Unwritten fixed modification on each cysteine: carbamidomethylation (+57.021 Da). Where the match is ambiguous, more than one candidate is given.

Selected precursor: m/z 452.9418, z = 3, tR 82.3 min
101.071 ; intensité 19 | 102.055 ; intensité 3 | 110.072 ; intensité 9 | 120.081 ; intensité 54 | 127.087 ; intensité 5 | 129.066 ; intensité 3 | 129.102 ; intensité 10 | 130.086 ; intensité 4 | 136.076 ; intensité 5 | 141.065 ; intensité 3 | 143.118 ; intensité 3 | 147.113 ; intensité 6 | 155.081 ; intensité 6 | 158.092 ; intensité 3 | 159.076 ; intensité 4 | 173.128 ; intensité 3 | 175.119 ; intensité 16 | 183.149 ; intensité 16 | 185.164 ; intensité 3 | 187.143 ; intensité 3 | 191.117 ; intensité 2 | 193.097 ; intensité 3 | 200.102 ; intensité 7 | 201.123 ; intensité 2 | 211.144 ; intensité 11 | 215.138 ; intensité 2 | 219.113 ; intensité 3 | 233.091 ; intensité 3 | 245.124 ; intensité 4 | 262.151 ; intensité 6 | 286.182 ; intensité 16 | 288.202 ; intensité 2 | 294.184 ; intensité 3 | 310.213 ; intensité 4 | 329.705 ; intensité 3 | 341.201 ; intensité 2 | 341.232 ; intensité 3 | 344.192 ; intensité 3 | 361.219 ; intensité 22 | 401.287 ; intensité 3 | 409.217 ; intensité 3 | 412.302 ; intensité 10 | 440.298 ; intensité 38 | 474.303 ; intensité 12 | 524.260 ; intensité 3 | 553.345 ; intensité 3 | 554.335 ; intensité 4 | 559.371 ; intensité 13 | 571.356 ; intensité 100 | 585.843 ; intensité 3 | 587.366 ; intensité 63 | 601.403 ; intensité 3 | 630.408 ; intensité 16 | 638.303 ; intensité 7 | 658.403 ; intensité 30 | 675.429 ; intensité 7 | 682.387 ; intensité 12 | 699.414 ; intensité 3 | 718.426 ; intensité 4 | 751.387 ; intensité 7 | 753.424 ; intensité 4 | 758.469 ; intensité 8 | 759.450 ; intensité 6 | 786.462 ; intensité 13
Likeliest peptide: RLAVFAQPIVSR
P(correct): 0.99
Modified residues: none | Calculated monoisotopic mass: 1355.8038 Da | Mass error: -0.1 ppm | Intensity explained: 81% | Cleavages seen: 9 of 11 | Protein: Ryanodine receptor 1 (Ryr1, E9PZQ0) | Observed mass: 1355.804 Da
Assigned peaks: 101.07 (imm(Q)) | 120.08 (imm(F)) | 127.09 (b2-NH3^2+) | 158.09 (y1-NH3) | 175.12 (y1) | 183.15 (int PI-CO) | 191.12 (int FA-CO) | 200.10 (int AQ) | 211.14 (int PI) | 219.11 (int FA) | 245.12 (y2-NH3) | 262.15 (y2) | 286.18 (y5^2+) | 294.18 (b5^2+) | 310.21 (int PIV) | 329.71 (b6^2+) | 341.20 (y6-H2O^2+) | 341.23 (b3) | 344.19 (y3-NH3) | 361.22 (y3) | 412.30 (a4) | 440.30 (b4) | 474.30 (y4) | 553.35 (y5-H2O) | 554.34 (y5-NH3) | 559.37 (a5) | 571.36 (y5) | 587.37 (b5) | 630.41 (a6) | 658.40 (b6) | 682.39 (y6-NH3) | 699.41 (y6) | 753.42 (y7-NH3) | 758.47 (a7) | 786.46 (b7)

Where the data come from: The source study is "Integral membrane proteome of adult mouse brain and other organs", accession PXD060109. The specimen is from Mus musculus. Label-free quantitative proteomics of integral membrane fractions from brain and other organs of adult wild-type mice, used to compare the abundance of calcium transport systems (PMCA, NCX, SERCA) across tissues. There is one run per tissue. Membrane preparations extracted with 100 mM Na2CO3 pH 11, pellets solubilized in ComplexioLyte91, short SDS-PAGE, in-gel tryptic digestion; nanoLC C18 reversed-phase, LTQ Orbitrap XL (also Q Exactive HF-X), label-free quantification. Conditions of this sample: genotype: wild type; material: skeletal muscle; extract: integral membrane fraction (carbonate-extracted); time: adult. Enzymatic digestion was performed using trypsin.